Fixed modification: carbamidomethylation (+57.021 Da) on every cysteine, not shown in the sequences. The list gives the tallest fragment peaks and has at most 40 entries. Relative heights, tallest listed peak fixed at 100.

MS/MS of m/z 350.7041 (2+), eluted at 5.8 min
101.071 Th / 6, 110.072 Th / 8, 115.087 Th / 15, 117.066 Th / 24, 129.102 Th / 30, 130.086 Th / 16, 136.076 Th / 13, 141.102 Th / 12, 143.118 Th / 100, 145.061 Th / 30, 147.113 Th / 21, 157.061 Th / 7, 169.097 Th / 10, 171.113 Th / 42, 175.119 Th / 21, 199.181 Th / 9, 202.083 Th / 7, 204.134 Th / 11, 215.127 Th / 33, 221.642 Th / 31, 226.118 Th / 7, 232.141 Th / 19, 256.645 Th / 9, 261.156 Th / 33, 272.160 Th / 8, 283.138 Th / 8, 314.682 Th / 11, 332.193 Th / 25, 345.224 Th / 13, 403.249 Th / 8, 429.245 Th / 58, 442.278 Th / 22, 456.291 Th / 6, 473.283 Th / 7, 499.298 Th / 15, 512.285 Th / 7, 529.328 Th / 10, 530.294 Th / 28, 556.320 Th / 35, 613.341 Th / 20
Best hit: GLTPAGGK
Confidence: near certain
Molecular formula: C30H53N9O10 | Monoisotopic mass: 699.3915 Da | Mass error: +3.0 ppm | Matched intensity: 58% | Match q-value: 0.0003 | From protein: SAP domain-containing protein (CHLRE_11g467576v5, A0A2K3D7C1) | Measured neutral mass: 699.394 Da
Peak assignments: 129.102 = y(1)-18 | 130.086 = y(1)-17 | 141.102 = internal-PA-28 | 143.118 = a(2) | 147.113 = y(1) | 169.097 = internal-PA | 171.113 = b(2) | 204.134 = y(2) | 215.127 = y(5)^2 | 226.118 = internal-PAG | 256.645 = y(6)-18^2 | 261.156 = y(3) | 272.160 = b(3) | 283.138 = internal-PAGG | 332.193 = y(4) | 429.245 = y(5) | 512.285 = y(6)-18 | 530.294 = y(6)

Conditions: The sample comes from Chlamydomonas reinhardtii. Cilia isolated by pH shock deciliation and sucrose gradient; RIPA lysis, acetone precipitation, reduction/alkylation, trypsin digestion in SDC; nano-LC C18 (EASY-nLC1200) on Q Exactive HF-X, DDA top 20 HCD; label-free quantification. Sample conditions: strain: 21gr (CC-1690, mt+); genotype: wild type; material: cilia. Proteolytic enzyme: trypsin. Fragmentation method: HCD.